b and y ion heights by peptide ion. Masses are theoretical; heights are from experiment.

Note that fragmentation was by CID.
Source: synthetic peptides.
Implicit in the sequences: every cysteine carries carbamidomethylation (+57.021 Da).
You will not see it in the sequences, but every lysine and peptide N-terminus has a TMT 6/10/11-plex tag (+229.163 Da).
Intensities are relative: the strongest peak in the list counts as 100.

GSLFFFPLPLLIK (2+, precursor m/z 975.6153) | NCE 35
{374.22, 10} b2
{376.28, 33} y1
{487.31, 24} b3
{489.36, 22} y2
{585.40, 8} y8^2
{602.44, 15} y3
{634.38, 40} b4
{658.93, 3} y9^2
{715.53, 8} y4
{781.44, 66} b5
{789.01, 2} y11^2
{812.58, 65} y5
{832.52, 3} y12^2
{925.66, 11} y6
{928.51, 93} b6
{1022.72, 100} y7
{1025.57, 9} b7
{1138.65, 26} b8
{1169.79, 46} y8
{1316.85, 29} y9
{1348.79, 10} b10
{1461.87, 9} b11
{1463.92, 15} y10
{1574.95, 17} b12
{1577.01, 3} y11
{1664.04, 4} y12

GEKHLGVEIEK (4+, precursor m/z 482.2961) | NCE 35
{253.16, 1} y2^2
{304.19, 3} b4^3
{309.70, 6} y3^2
{341.88, 4} b5^3
{360.89, 13} b6^3
{374.23, 1} y4^2
{376.28, 25} y1
{385.23, 17} y8^3
{387.25, 1} b3^2
{393.91, 23} b7^3
{416.23, 2} b2
{423.76, 1} y5^2
{436.93, 100} b8^3
{452.27, 2} y6^2
{455.78, 31} b4^2
{474.62, 44} b9^3
{504.32, 4} y9^3
{505.32, 34} y2
{508.81, 8} y7^2
{512.32, 9} b5^2
{517.64, 40} b10^3
{540.83, 8} b6^2
{590.37, 25} b7^2
{618.40, 18} y3
{654.89, 28} b8^2
{711.43, 6} b9^2
{747.45, 6} y4

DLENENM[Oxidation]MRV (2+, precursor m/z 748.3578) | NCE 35
{345.20, 20} b1
{405.23, 3} y3
{458.28, 9} b2
{552.26, 2} y4
{587.32, 27} b3
{666.31, 100} y5
{689.82, 31} b9^2
{701.37, 9} b4
{795.35, 2} y6
{830.41, 29} b5
{909.39, 15} y7
{944.45, 11} b6
{1038.43, 5} y8
{1091.49, 5} b7
{1151.52, 13} y9
{1222.53, 3} b8

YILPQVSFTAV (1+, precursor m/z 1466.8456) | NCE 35
{506.32, 30} b2
{619.40, 100} b3
{716.45, 1} b4
{844.51, 45} b5
{848.45, 32} y8
{943.58, 81} b6
{961.54, 13} y9
{1030.61, 42} b7
{1177.68, 29} b8
{1278.73, 89} b9
{1349.77, 98} b10

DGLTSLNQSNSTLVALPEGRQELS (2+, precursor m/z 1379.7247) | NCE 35
{402.22, 2} b2
{515.30, 9} b3
{616.35, 10} b4
{632.34, 2} y5
{689.36, 32} y6
{703.38, 10} b5
{816.47, 11} b6
{818.40, 4} y7
{914.97, 2} y17^2
{915.45, 100} y8
{930.51, 14} b7
{1028.54, 33} y9
{1058.57, 17} b8
{1099.57, 55} y10
{1142.11, 8} b20^2
{1145.60, 8} b9
{1198.64, 25} y11
{1206.14, 2} b21^2
{1207.63, 3} y23^2
{1259.64, 12} b10
{1270.66, 39} b22^2
{1311.73, 12} y12
{1327.20, 35} b23^2
{1346.67, 6} b11
{1412.77, 9} y13
{1447.72, 11} b12
{1499.81, 10} y14
{1560.81, 20} b13
{1613.85, 7} y15
{1659.88, 37} b14
{1700.88, 12} y16
{1730.91, 33} b15
{1828.94, 7} y17
{1844.00, 41} b16
{1942.98, 10} y18

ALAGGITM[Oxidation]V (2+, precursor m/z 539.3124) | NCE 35
{265.12, 31} y2
{366.17, 61} y3
{414.29, 6} b2
{479.25, 3} y4
{485.33, 14} b3
{593.30, 8} y6
{599.37, 3} b5
{664.33, 6} y7
{712.46, 100} b6
{813.50, 64} b7
{960.54, 8} b8

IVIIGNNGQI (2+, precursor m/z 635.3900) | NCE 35
{260.16, 5} y2
{317.18, 3} y3
{343.25, 14} b1
{431.22, 3} y4
{442.32, 33} b2
{545.27, 7} y5
{555.41, 100} b3
{602.29, 47} y6
{668.49, 100} b4
{715.37, 28} y7
{725.51, 12} b5
{828.46, 17} y8
{839.56, 26} b6
{927.53, 10} y9
{953.60, 10} b7
{1010.62, 14} b8
{1138.68, 3} b9

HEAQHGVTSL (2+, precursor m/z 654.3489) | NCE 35
{320.18, 2} y3
{367.23, 3} b1
{416.72, 13} b5^2
{445.23, 80} b6^2
{476.27, 1} y5
{494.76, 100} b7^2
{496.27, 10} b2
{545.29, 34} b8^2
{567.31, 12} b3
{588.80, 26} b9^2
{613.33, 15} y6
{695.37, 23} b4
{812.43, 5} y8
{832.43, 25} b5
{889.45, 3} b6
{941.47, 2} y9
{988.52, 6} b7

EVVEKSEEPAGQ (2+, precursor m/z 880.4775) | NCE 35
{359.21, 9} b1
{372.19, 12} y4
{458.28, 9} b2
{501.23, 1} y5
{557.35, 8} b3
{565.84, 7} b6^2
{630.27, 34} y6
{686.39, 16} b4
{694.89, 100} b8^2
{701.37, 1} y11^2
{717.30, 1} y7
{743.41, 22} b9^2
{778.93, 47} b10^2
{807.44, 52} b11^2
{1043.65, 7} b5
{1074.56, 12} y8
{1130.68, 3} b6
{1203.61, 9} y9
{1259.72, 10} b7
{1302.67, 8} y10
{1388.77, 35} b8
{1401.74, 7} y11

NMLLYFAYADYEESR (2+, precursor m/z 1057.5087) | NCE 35
{344.21, 19} b1
{391.19, 8} y3
{475.25, 42} b2
{520.24, 3} y4
{588.34, 64} b3
{683.30, 100} y5
{701.42, 81} b4
{763.84, 3} y12^2
{798.33, 14} y6
{820.39, 1} y13^2
{864.49, 69} b5
{869.36, 22} y7
{1011.55, 46} b6
{1032.43, 33} y8
{1082.59, 44} b7
{1103.46, 41} y9
{1245.65, 21} b8
{1250.53, 59} y10
{1316.69, 12} b9
{1413.60, 71} y11
{1431.72, 59} b10
{1526.68, 44} y12
{1594.78, 3} b11
{1639.76, 17} y13
{1723.82, 7} b12
{1770.80, 10} y14
{1852.87, 8} b13
{1939.90, 4} b14

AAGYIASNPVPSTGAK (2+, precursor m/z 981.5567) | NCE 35
{301.21, 2} b1
{372.24, 5} b2
{376.28, 6} y1
{429.27, 9} b3
{447.31, 2} y2
{504.33, 7} y3
{592.33, 29} b4
{593.84, 6} y10^2
{605.38, 5} y4
{692.41, 3} y5
{705.41, 33} b5
{776.45, 29} b6
{789.47, 100} y6
{863.48, 18} b7
{888.54, 4} y7
{985.59, 28} y8
{1074.58, 9} b9
{1099.63, 11} y9
{1173.65, 40} b10
{1186.66, 16} y10
{1257.70, 18} y11
{1357.73, 1} b12
{1370.78, 6} y12
{1458.78, 2} b13
{1533.85, 1} y13
{1586.84, 3} b15
{1590.87, 3} y14
{1661.91, 2} y15

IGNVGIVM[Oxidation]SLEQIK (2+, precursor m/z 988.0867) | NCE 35
{376.28, 67} y1
{514.32, 33} b3
{613.39, 67} b4
{617.42, 33} y3
{670.41, 33} b5
{783.49, 100} b6
{816.96, 33} y13^2
{882.56, 67} b7
{946.58, 67} y6
{1029.60, 67} b8
{1192.68, 33} y8
{1362.79, 33} y10

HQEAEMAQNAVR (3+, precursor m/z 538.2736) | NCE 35
{175.12, 5} y1
{230.14, 1} y4^2
{248.15, 5} b2^2
{274.19, 6} y2
{294.17, 2} y5^2
{312.67, 21} b3^2
{329.69, 4} y6^2
{345.22, 7} y3
{348.19, 25} b4^2
{367.23, 12} b1
{395.21, 8} y7^2
{412.71, 100} b5^2
{459.27, 24} y4
{478.23, 67} b6^2
{495.29, 5} b2
{513.75, 29} b7^2
{577.78, 18} b8^2
{587.33, 34} y5
{623.80, 3} y11^2
{624.33, 7} b3
{634.80, 13} b9^2
{658.36, 36} y6
{670.32, 23} b10^2
{695.37, 5} b4
{719.85, 8} b11^2
{789.40, 20} y7
{824.41, 11} b5
{918.45, 8} y8
{955.45, 3} b6
{989.48, 5} y9
{1026.49, 2} b7

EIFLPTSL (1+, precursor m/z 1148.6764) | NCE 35
{417.23, 1} y4
{619.37, 50} b3
{732.45, 100} b4
{829.50, 3} b5
{930.55, 8} b6
{1017.58, 18} b7